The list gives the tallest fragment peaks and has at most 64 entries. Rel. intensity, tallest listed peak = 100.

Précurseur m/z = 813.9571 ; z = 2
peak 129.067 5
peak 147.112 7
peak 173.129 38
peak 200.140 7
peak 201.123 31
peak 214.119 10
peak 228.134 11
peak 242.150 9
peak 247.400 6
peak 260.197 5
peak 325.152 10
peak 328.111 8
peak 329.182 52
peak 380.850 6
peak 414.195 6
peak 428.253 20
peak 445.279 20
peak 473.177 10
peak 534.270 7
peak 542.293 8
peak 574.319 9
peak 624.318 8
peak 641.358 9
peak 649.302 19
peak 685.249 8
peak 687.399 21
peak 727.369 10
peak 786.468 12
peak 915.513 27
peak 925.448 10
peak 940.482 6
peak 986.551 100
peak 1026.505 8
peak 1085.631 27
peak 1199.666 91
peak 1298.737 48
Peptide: SLQVNVAEVLENAIK (prob. 99%)
Modified residues: none
Chemical formula: C71H123N19O24
Precursor error: +0.5 ppm
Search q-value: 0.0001
Precursor neutral mass: 1625.900 Da
Order taken from the database: S1-L2, N12-A13
Annotated peaks:
147.11	y1
173.13	a2
200.14	QV-CO internal
201.12	b2
214.12	VN internal
228.13	QV internal
242.15	LQ internal
260.20	y2
329.18	b3
414.20	NVAE internal
428.25	b4
445.28	y4
542.29	b5
574.32	y5
641.36	b6
687.40	y6
786.47	y7
915.51	y8
986.55	y9
1085.63	y10
1199.67	y11
1298.74	y12

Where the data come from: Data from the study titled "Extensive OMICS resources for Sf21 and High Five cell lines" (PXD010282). Organisms in this study: Spodoptera frugiperda and Trichoplusia ni. The proteins were cleaved with trypsin. Fragments with a clear isotope pattern were recalculated as singly charged ions.